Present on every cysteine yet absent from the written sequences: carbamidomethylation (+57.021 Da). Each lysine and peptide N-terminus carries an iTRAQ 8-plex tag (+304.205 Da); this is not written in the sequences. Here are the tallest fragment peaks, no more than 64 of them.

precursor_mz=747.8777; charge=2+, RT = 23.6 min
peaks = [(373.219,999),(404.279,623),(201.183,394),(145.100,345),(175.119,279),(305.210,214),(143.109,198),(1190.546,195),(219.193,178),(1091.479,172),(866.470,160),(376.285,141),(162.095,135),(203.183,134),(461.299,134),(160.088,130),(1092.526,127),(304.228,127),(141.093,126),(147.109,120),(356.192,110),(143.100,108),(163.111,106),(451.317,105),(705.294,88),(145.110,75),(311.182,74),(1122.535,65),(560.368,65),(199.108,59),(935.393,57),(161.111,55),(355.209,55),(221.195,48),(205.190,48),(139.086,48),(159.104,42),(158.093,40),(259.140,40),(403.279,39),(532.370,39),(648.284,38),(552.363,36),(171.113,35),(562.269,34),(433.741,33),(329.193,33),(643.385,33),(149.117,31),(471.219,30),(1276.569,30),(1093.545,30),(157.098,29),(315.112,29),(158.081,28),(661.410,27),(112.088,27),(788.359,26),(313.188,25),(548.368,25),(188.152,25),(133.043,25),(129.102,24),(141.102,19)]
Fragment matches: y1 +R at 175.12, y3 +PT at 373.22, y5 +CD at 648.28, y6 +G at 705.29, y8 +TE at 935.39, y10 +GV at 1091.48, b1 +V at 404.28, b2 +G at 461.30, b3 +V at 560.37, b4 +T at 661.41, b8 at 1122.54, y1-NH3 at 158.09, y2-NH3 at 259.14, y3-H2O at 355.21, y3-NH3 at 356.19, y4-NH3 at 471.22, a1 at 376.29, a3 at 532.37, internal GV-CO at 129.10, internal GV at 157.10, internal PT-CO at 171.11, internal PT at 199.11, immonium R-NH3 at 112.09, immonium C(cam) at 133.04, tag ion at 305.21
Sequence: VGVTEGCDPTR
Match confidence: 0.99
Mods: only the fixed ones | Formula: C54[13C]7H103N18[15N]O22S | Theoretical neutral mass: 1493.7451 Da | Bonds covered: 8 of 10 | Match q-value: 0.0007 | Source protein: Filamin-C (FLNC, Q14315) | Residues: 1342-1352 | Order not fixed by the main ion series: C7-D8, P9-T10

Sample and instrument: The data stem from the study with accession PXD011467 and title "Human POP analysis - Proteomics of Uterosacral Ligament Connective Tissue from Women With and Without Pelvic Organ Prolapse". This sample is of Homo sapiens origin. The digestion used trypsin. Analysis was carried out on Q Exactive.